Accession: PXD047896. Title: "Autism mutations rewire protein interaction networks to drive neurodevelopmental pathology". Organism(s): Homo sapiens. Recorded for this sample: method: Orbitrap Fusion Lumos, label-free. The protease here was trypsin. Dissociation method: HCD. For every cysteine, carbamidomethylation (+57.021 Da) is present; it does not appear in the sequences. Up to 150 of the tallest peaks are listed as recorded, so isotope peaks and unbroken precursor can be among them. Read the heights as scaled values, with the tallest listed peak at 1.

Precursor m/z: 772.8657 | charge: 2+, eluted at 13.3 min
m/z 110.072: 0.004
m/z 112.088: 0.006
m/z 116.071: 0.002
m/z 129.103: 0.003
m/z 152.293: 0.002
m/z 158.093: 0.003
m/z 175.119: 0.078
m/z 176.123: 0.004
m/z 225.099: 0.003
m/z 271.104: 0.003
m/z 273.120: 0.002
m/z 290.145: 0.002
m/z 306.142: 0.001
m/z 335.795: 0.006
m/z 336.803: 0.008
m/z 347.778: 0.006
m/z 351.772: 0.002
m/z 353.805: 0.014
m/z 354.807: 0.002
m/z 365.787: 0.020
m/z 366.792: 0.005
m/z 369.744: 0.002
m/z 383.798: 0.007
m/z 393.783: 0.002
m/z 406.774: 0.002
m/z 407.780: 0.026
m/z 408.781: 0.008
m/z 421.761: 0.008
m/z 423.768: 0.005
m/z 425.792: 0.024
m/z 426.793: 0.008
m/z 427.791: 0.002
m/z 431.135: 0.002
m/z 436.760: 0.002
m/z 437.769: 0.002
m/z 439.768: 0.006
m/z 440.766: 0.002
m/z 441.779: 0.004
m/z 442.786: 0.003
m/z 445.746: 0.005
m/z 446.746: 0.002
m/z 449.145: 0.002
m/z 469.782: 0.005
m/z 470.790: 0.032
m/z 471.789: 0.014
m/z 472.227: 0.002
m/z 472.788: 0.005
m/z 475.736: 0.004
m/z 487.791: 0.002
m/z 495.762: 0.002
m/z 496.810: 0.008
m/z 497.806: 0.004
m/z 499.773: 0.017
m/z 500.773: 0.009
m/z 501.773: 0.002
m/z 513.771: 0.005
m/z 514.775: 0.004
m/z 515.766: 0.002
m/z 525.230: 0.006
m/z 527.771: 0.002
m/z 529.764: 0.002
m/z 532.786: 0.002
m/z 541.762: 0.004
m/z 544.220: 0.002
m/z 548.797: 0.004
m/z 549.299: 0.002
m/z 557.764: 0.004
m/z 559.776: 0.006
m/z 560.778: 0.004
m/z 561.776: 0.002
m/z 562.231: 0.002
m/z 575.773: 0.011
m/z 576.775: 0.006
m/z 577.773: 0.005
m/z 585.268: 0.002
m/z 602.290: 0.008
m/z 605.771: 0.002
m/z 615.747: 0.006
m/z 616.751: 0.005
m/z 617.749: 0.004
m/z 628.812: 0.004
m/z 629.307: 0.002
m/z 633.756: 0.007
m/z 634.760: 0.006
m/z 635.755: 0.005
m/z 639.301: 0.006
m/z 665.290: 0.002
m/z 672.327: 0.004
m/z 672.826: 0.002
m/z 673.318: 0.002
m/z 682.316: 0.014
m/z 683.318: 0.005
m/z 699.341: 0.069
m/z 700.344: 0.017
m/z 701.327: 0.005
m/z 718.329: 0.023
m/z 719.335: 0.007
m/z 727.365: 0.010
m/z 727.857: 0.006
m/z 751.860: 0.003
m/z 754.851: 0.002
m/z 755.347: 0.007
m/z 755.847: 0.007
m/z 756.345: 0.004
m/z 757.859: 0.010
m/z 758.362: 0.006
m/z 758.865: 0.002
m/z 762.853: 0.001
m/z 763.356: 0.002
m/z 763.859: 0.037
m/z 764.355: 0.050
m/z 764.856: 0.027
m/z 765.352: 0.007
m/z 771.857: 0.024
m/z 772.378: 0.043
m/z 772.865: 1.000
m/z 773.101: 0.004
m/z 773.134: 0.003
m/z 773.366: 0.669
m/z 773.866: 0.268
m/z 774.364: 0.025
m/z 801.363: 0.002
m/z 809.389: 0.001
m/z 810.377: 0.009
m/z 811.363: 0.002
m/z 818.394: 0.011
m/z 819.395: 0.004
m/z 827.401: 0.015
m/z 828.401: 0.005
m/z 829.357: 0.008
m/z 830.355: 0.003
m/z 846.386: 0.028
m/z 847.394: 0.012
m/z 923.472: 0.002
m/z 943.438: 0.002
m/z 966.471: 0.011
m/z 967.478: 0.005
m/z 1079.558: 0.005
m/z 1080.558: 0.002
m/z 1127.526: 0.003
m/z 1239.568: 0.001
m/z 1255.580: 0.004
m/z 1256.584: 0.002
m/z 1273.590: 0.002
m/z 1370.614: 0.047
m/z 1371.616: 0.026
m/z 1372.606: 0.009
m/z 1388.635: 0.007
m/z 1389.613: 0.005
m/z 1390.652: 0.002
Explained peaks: {"175.12": "y1", "290.15": "y2", "602.29": "y5", "699.34": "y6", "827.40": "y7", "548.80": "y9(2+)", "628.81": "y10(2+)", "672.33": "y11(2+)", "449.15": "b5", "562.23": "b6", "718.33": "b7", "846.39": "b8", "943.44": "b9", "472.23": "b9(2+)", "1127.53": "b11", "1255.58": "b12", "1370.61": "b13", "158.09": "y1-NH3", "273.12": "y2-NH3", "585.27": "y5-NH3", "682.32": "y6-NH3", "809.39": "y7-H2O", "810.38": "y7-NH3", "966.47": "y8-NH3", "1079.56": "y9-NH3", "271.10": "b4-H2O", "431.14": "b5-H2O", "544.22": "b6-H2O", "829.36": "b8-NH3", "818.39": "a8", "763.86": "precursor-H2O(2+)", "764.36": "precursor-NH3(2+)", "772.87": "precursor(2+)", "525.23": "int PPSQD", "112.09": "imm. R-NH3", "176.12": "y1 13C", "549.30": "y9(2+) 13C", "672.83": "y11(2+) 13C", "683.32": "y6-NH3 13C", "700.34": "y6 13C", "719.34": "b7 13C", "764.86": "precursor-NH3(2+) 13C", "765.35": "precursor-NH3(2+) 13C2", "773.37": "precursor(2+) 13C", "773.87": "precursor(2+) 13C2", "774.36": "precursor(2+) 13C3", "819.40": "a8 13C", "828.40": "y7 13C", "830.36": "b8-NH3 13C", "847.39": "b8 13C", "967.48": "y8-NH3 13C", "1080.56": "y9-NH3 13C", "1256.58": "b12 13C", "1371.62": "b13 13C"}
Assignment: GGSSCLRQPPSQDR
Chance of being right: 99%
PTMs: only the fixed ones
Chemical formula: C60H101N23O23S
Theoretical neutral mass: 1543.7161 Da
Error: +0.5 ppm
Bonds covered: 10 of 13
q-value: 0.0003
Source protein: CUGBP Elav-like family member 4 (CELF4, Q9BZC1)
Residues: 139-152
Neutral mass: 1543.717 Da
Order taken from the database: G1-S3, P10-S11